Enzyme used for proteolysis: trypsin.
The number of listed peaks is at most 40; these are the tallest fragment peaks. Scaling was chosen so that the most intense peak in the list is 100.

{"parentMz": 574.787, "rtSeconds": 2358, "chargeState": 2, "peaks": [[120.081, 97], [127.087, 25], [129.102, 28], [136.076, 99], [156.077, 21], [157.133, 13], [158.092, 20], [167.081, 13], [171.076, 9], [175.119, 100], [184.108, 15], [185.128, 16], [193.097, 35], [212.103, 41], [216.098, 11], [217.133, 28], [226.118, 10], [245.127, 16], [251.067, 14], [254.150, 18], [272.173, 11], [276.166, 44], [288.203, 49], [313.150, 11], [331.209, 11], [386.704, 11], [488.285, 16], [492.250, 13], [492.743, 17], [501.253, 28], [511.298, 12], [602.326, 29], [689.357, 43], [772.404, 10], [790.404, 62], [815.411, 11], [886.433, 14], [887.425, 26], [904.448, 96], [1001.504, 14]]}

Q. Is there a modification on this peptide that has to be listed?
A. No, none to report.

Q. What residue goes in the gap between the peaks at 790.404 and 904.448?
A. The spacing of 114.044 matches asparagine (N), whose residue mass is 114.043.

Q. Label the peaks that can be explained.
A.
175.12 y1 +R
288.20 y2 +L
488.29 y4 +AE
602.33 y5 +N
689.36 y6 +S
790.40 y7 +T
904.45 y8 +N
1001.50 y9 +P
501.25 y9^2
245.13 b2 +FP
158.09 y1-NH3
386.70 y7-H2O^2
886.43 y8-H2O
887.43 y8-NH3
492.25 y9-H2O^2
492.74 y9-NH3^2
217.13 a2
184.11 int(PN-CO)
212.10 int(PN)
216.10 int(NT)
313.15 int(PNT)
120.08 imm(F)

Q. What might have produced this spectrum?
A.
1. FPNTSNAELR (near certain)